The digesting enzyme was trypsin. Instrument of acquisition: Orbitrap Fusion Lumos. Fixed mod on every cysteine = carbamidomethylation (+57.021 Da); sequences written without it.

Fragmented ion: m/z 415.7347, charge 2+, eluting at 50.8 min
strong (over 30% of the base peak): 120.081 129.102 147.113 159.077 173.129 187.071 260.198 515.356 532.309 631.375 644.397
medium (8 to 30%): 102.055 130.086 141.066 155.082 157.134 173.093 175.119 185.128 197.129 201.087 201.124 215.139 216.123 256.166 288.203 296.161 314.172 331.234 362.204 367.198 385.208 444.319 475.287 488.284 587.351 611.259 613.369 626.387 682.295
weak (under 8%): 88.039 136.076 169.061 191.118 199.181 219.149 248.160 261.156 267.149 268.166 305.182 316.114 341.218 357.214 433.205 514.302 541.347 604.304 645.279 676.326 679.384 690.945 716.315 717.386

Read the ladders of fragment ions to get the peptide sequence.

Neutral precursor mass: 829.455 Da, from m/z 415.7347 at charge 2+.

y ladder, read from the C-terminal end, beginning with water plus a proton (19.018):
y1 147.113: +128.095 = K
y2 260.198: +113.085 = L/I
y3 331.234: +71.036 = A
y4 444.319: +113.085 = L/I
y5 515.356: +71.037 = A
y6 644.397: +129.041 = E
Last y -> MH+ (whole peptide): 186.07 = possibly W, or A + D, or E + G (order not shown)

Starting from a proton (1.007), the b series reads from the N-terminus:
b ion 187.071: +186.064 = possibly W, or A + D, or E + G (order not shown)
b ion 316.114: +129.043 = E

From these steps alone: {186.064}EALALK. Any L could be I.

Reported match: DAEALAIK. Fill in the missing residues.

186.064 Da is DA, whose residues add up to 186.064.
Whole peptide: calculated 829.455 Da, measured 829.455.

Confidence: 99%
Assignments:
88.04 → a1
102.06 → immonium E
129.10 → y1-18
130.09 → y1-17
147.11 → y1
159.08 → a2
169.06 → b2-18
187.07 → b2
256.17 → internal ALA
260.20 → y2
296.16 → internal EAL-18
314.17 → internal EAL
316.11 → b3
331.23 → y3
385.21 → internal AEAL
444.32 → y4
515.36 → y5
626.39 → y6-18
644.40 → y6
Likely also present: SLVGLGGTK/2 at m/z 416.25, with b2 201.12, y2 248.16, y3 305.18, b4 357.21, y4 362.20, y5 475.29, y6 532.31, y7 631.38